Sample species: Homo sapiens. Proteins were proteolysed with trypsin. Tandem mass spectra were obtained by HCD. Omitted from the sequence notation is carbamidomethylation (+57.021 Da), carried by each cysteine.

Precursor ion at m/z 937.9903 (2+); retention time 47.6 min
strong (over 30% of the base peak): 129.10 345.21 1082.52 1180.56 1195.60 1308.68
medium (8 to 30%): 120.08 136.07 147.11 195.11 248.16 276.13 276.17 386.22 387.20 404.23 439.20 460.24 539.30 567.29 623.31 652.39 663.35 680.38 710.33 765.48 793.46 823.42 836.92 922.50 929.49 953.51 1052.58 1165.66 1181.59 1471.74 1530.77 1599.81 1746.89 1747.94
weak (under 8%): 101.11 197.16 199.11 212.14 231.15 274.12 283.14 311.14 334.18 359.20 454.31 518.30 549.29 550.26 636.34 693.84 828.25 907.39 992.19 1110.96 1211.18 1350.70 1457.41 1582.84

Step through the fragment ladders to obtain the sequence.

The precursor at m/z 937.9903, charge 2+, has a neutral mass of 1873.966 Da.

y ladder, starting at 19.018 for water plus a proton, read from the C-terminus:
y1 147.11: +128.09 = K
y2 248.16: +101.05 = T
y3 345.21: +97.05 = P
y4 460.24: +115.03 = D
y5 623.31: +163.07 = Y
y6 710.33: +87.02 = S
y7 823.42: +113.09 = L/I
y8 922.50: +99.08 = V
y9 1082.52: +160.02 = C(+57.02)
y10 1195.60: +113.08 = L/I
y11 1308.68: +113.08 = L/I
y12 1471.74: +163.06 = Y
y13 1599.81: +128.07 = Q
y14 1746.89: +147.08 = F
From the last y ion up to MH+: 128.08 = K

We read the b series from the N-terminus, starting from a proton (1.007):
b2 276.17: +275.16 = a gap that could be F + K
b3 404.23: +128.06 = Q
b4 567.29: +163.06 = Y
b5 680.38: +113.09 = L/I
b6 793.46: +113.08 = L/I
b7 953.51: +160.05 = C(+57.02)
b8 1052.58: +99.07 = V
b9 1165.66: +113.08 = L/I
b? 1530.77: +365.11 = unidentified residues
Step from the final b ion to the whole peptide (MH+ - H2O): 326.19 = unidentified residues

So the match is KFQYLLCVLSYDPTK, and its mass works out to 1873.965 Da. The ladders do not distinguish L from I.

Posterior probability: 99%
What each peak is: y1 (147.11) | y2 (248.16) | y3 (345.21) | y4 (460.24) | y5 (623.31) | y6 (710.33) | y7 (823.42) | y8 (922.50) | y9 (1082.52) | y10 (1195.60) | y11 (1308.68) | y12 (1471.74) | y13 (1599.81) | y14 (1746.89) | b2 (276.17) | b3 (404.23) | b4 (567.29) | b5 (680.38) | b6 (793.46) | b7 (953.51) | b8 (1052.58) | b9 (1165.66) | b12 (1530.77) | y1-H2O (129.10) | b3-H2O (386.22) | b3-NH3 (387.20) | b4-H2O (549.29) | b4-NH3 (550.26) | b5-NH3 (663.35) | a1 (101.11) | a4 (539.30) | a5 (652.39) | parent-NH3++ (929.49) | int(PT) (199.11) | int(FQ) (276.13) | int(FQY) (439.20) | immonium F (120.08) | immonium Y (136.07)